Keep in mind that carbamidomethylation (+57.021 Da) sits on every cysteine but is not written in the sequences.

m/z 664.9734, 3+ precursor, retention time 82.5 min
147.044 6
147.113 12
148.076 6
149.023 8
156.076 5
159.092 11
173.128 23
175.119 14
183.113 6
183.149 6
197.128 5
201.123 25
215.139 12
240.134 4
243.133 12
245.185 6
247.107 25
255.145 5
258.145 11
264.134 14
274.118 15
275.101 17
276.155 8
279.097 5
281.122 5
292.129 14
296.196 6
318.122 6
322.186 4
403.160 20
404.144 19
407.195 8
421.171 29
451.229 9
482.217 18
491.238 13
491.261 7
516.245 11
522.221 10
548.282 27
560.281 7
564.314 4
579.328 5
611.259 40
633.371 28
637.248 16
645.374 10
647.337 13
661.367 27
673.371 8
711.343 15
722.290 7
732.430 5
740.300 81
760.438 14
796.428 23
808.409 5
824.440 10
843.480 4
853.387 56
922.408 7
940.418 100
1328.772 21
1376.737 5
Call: ISSLPEAHFYDNHCFR
Reliability: very likely
Could also be: n/a
Formula: C89H125N25O26S; Intensity explained: 25%; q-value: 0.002; Protein match: GFO_IDH_MocA domain-containing protein (G4M0J1); Location: 288-303; Organism: Schistosoma mansoni; Residues the ladder does not order: L4-H13
Peak assignments:
* 940.418 = y15²⁺
* 853.387 = y13²⁺
* 201.123 = b2
* 173.128 = a2
* 482.217 = y3
* 175.119 = y1
* 183.113 = b2-H2O
* 322.186 = y2

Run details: The sample was prepared from Schistosoma mansoni. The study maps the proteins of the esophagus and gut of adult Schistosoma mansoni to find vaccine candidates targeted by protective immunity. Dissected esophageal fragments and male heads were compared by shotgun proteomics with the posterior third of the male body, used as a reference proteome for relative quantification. Sample conditions: material: male head; time: adult, 45 days after mouse infection; sex: male. Digestion protease: trypsin.